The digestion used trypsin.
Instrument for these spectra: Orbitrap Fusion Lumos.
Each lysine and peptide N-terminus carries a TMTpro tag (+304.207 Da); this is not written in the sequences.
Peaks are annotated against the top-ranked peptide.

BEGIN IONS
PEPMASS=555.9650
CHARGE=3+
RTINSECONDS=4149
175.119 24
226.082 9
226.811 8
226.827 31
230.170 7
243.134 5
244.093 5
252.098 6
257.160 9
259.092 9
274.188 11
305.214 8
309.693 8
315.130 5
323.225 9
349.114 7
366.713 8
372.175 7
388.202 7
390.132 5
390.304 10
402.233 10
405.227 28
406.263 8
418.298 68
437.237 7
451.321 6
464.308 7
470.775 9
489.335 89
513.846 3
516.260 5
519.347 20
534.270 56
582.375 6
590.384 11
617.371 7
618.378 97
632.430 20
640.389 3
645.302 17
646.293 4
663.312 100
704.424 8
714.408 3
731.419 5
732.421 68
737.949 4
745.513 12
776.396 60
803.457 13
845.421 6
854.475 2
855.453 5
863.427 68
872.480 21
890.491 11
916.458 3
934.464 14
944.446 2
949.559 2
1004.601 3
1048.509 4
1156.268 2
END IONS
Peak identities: 175.119 = y1, 226.082 = int. EN-H2O, 243.134 = int. LE, 244.093 = int. EN, 257.160 = y2-NH3, 259.092 = int. EE, 274.188 = y2, 305.214 = tag ion, 315.130 = int. AEN, 372.175 = int. LEE, 388.202 = y3-NH3, 390.132 = int. EEM, 390.304 = a1, 405.227 = y3, 418.298 = b1, 489.335 = b2, 516.260 = y4-H2O, 534.270 = y4, 590.384 = a3, 618.378 = b3, 645.302 = y5-H2O, 663.312 = y5, 704.424 = a4, 714.408 = b4-H2O, 732.421 = b4, 776.396 = y6, 803.457 = b5, 845.421 = y7-H2O, 863.427 = y7, 872.480 = b6-H2O, 890.491 = b6, 916.458 = y8-H2O, 934.464 = y8, 1048.509 = y9
Sequences that fit:
1. LAENASLEEMVR - 99%
Molecular formula: C64[13C]7H121N17[15N]2O24S | Theoretical neutral mass: 1664.8728 Da | Precursor mass error: +0.2 ppm | Matched intensity: 79% | Bond coverage: 11 of 11